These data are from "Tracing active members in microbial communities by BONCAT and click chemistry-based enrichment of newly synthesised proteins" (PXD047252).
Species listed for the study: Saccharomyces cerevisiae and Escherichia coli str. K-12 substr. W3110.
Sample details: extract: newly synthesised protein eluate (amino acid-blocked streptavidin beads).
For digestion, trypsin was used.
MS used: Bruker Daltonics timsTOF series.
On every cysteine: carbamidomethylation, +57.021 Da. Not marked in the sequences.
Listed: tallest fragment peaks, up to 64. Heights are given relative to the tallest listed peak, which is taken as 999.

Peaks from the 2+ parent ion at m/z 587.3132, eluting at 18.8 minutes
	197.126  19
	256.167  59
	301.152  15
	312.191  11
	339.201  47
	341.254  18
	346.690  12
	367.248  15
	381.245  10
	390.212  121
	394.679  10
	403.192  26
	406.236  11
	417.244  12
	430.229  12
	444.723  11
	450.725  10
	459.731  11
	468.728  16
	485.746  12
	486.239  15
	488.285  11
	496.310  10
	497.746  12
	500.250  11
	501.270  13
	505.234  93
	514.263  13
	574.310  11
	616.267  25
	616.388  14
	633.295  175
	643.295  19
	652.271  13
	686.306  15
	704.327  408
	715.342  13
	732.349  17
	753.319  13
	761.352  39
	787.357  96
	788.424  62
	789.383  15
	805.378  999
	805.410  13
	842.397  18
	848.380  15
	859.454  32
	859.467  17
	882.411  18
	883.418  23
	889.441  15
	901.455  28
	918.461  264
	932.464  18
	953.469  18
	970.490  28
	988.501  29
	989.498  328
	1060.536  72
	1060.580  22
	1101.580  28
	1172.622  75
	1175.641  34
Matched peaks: y3 +SQR at 390.21 | y4 +D at 505.23 | y5 +Q at 633.30 | y6 +A at 704.33 | y7 +T at 805.38 | y7++ at 403.19 | y8 +I at 918.46 | y8++ at 459.73 | y9 +A at 989.50 | y10 +A at 1060.54 | b3 +LAA at 256.17 | y5-NH3 at 616.27 | y7-H2O at 787.36 | y7-NH3++ at 394.68 | y8-H2O++ at 450.73 | internal TAQ at 301.15
Likeliest peptide: LAAITAQDSQR
Certainty: very high
Close rivals: nothing close
Calculated mass: 1172.6149 Da | Precursor mass error: -2.6 ppm | Explained intensity: 74% | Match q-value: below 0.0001 | Neutral mass: 1172.612 Da | Order not fixed by the main ion series: S9-R11